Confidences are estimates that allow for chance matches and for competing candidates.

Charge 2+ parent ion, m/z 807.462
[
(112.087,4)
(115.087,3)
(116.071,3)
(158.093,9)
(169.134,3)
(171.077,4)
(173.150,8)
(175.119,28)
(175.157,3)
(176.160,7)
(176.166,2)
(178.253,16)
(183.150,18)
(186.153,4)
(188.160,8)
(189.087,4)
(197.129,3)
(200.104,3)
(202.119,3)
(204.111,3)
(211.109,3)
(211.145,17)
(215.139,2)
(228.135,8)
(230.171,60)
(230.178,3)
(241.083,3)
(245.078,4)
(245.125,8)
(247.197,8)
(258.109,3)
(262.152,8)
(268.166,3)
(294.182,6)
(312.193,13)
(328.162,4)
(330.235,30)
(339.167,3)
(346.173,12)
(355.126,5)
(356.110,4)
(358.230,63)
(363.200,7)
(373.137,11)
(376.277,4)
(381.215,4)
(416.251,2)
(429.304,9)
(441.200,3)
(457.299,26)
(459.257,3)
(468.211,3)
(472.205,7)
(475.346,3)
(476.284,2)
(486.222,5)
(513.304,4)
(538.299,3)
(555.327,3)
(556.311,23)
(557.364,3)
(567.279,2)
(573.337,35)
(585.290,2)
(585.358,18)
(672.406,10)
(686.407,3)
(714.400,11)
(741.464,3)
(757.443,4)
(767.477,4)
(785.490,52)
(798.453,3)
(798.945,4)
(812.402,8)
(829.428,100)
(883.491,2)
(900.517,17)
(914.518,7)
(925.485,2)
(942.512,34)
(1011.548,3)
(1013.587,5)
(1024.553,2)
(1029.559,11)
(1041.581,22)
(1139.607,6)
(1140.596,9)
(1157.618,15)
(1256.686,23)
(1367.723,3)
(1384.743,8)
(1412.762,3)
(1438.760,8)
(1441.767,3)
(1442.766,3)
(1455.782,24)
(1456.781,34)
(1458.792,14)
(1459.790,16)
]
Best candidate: (tmt)-QVQEDIVPLTSR - near certain
Molecular formula: C67[13C]4H121N18[15N]O23
Calculated mass: 1612.8987 Da
Cleavages seen: 11 of 11
Protein: Oligoendopeptidase, M3 family (Dhaf_2943, B8FYP3)
Location: 239-250
Species: Desulfitobacterium hafniense
Measured neutral mass: 1612.909 Da
Matched peaks: 829.428 is b5, 358.230 is b1, 230.171 is tag ion, 785.490 is y7, 573.337 is y5, 942.512 is b6, 330.235 is a1, 175.119 is y1, 457.299 is b2, 1256.686 is y11, 556.311 is y5-NH3, 1041.581 is b7, 585.358 is b3, 183.150 is PL-CO internal, 900.517 is y8, 211.145 is PL internal, 1157.618 is y10, 312.193 is PLT internal, 346.173 is y3-NH3, 714.400 is b4, 1029.559 is y9, 373.137 is QED internal, 672.406 is y6, 158.093 is y1-NH3, 429.304 is a2, 1140.596 is y10-NH3, 228.135 is VQ internal, 245.125 is y2-NH3, 812.402 is b5-NH3, 262.152 is y2, 914.518 is a6, 363.200 is y3, 472.205 is VQED internal, 1139.607 is y10-H2O, 294.182 is PLT-H2O internal, 355.126 is QED-H2O internal, 1013.587 is a7, 486.222 is QEDI internal, 798.945 is prec-NH3++, 171.077 is TS-H2O internal, 245.078 is ED internal, 112.087 is imm(R-NH3), 189.087 is TS internal, 767.477 is y7-H2O, 1011.548 is y9-H2O, 557.364 is a3, 197.129 is VP internal, 798.453 is prec-H2O++, 686.407 is a4, 555.327 is y5-H2O, 459.257 is y4-NH3, 258.109 is QE internal, 169.134 is VP-CO internal, 925.485 is b6-NH3, 1024.553 is b7-NH3, 215.139 is LT internal, 883.491 is y8-NH3, 476.284 is y4

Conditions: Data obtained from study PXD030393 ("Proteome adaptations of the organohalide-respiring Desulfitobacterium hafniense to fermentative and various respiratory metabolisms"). Sample species: Desulfitobacterium hafniense DCB-2. Conditions of this sample: strain: DCB-2; material: cells; extract: OFF-Gel peptide fraction; fraction: 02. The digesting enzyme was trypsin. The instrument in this experiment was Orbitrap Fusion Lumos; ions were fragmented by HCD.